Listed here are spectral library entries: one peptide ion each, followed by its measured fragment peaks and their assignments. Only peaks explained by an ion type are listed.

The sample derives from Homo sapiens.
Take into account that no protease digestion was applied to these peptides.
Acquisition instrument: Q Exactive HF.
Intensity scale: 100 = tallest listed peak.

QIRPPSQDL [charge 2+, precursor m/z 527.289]
84.045 16 imm. Q-NH3
86.097 100 imm. L/I
101.072 22 a(1)
132.102 33 y(1)
214.155 13 a(2)
247.129 22 y(2)
381.225 21 b(3)-NH3
656.326 14 y(6)
662.366 13 b(6)-NH3
789.434 6 b(7)-H2O
790.424 6 b(7)-NH3
807.450 6 b(7)
812.424 25 y(7)
904.464 52 b(8)-H2O
905.447 6 b(8)-NH3
922.479 16 b(8)
Match confidence: secure, 99%